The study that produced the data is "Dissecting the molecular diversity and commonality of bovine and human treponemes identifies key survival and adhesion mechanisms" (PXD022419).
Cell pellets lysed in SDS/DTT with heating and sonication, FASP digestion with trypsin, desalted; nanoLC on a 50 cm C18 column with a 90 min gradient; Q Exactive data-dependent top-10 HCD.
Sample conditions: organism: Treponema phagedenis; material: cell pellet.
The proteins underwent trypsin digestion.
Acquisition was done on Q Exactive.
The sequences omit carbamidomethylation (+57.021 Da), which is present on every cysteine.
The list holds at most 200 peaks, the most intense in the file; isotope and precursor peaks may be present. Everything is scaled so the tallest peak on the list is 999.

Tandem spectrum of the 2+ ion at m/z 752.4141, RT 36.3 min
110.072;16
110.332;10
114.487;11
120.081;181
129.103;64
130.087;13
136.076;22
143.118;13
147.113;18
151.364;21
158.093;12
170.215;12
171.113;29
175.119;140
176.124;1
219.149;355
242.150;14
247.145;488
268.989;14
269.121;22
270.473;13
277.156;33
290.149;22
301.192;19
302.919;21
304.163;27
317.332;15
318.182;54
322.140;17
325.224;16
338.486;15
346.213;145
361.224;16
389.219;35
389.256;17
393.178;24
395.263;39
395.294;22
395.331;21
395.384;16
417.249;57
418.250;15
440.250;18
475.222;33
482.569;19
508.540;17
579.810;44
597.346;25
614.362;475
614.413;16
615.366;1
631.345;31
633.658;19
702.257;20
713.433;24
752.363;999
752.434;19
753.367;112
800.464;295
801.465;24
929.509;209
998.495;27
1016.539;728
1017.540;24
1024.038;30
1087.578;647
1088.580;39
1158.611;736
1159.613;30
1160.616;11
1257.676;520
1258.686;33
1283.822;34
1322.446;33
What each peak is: y_1 +R at 175.119; y_2 +D at 290.149; y_5 +PVK at 614.362; y_6 +V at 713.433; y_7 +S at 800.464; y_8 +E at 929.509; y_9 +S at 1016.539; y_10 +A at 1087.578; y_11 +A at 1158.611; y_11++ at 579.810; y_12 +V at 1257.676; b_2 +FV at 247.145; b_3 +V at 346.213; b_4 +A at 417.249; y_1-NH3 at 158.093; a_2 at 219.149; a_4 at 389.256; internal-VA-CO at 143.118; internal-VA at 171.113; internal-VAA at 242.150; internal-PVK at 325.224; internal-PVKD at 440.250; Imm-F at 120.081; y_1 M+1 at 176.124; b_4 M+1 at 418.250; y_5 M+1 at 615.366; y_7 M+1 at 801.465; y_9 M+1 at 1017.540; y_10 M+1 at 1088.580; y_11 M+1 at 1159.613; y_11 M+2 at 1160.616; y_12 M+1 at 1258.686
Plausible peptides:
  FVVAASESVPVKDR 99%
Modified residues: none
Theoretical neutral mass: 1502.8093 Da
Share of listed intensity explained: 72%
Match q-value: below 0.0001
Source protein: Manganese transporter (troA, A0A0B7GTA8)
Residues: 109-122
Order taken from the database: F1-V2, P10-K12